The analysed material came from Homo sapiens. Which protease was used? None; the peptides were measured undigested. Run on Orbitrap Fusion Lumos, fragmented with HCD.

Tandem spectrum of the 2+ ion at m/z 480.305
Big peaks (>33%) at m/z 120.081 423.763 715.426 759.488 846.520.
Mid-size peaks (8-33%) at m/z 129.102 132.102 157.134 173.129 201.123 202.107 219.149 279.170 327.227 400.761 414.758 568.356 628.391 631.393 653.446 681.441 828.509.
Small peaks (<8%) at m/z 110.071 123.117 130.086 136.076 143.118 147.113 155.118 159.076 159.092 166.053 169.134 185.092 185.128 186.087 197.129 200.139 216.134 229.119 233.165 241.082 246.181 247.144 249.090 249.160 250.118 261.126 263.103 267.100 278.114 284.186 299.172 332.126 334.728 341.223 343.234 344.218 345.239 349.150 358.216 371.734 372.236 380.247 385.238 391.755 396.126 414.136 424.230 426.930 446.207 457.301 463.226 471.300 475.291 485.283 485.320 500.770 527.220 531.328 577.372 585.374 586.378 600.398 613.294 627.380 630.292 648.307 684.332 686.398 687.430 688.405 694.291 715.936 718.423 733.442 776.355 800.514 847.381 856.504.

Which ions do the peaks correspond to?
132.102 -> y1+ +L, 279.170 -> y2+ +F, 475.291 -> y4+ +PV, 631.393 -> y5+ +R, 759.488 -> y6+ +K, 380.247 -> y6++, 846.520 -> y7+ +S, 423.763 -> y7++, 201.123 -> b2+ +IS, 485.320 -> b4+ +KR, 681.441 -> b6+ +PV, 341.223 -> b6++, 828.509 -> b7+ +F, 414.758 -> b7++, 371.734 -> y6-NH3++, 173.129 -> a2+, 653.446 -> a6+, 800.514 -> a7+, 471.300 -> p-H2O++, 169.134 -> int(PV-CO), 197.129 -> int(PV), 216.134 -> int(SK), 219.149 -> int(VF-CO), 247.144 -> int(VF), 372.236 -> int(SKR), 120.081 -> Imm-F

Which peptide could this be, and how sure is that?
ISKRPVFL (confidence 0.99)

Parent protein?
Paxillin (PXN, P49023), residues 18 to 25.

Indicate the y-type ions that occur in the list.
y1, y2, y4, y5, y6 and y7.

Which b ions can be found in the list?
b2, b4, b6 and b7.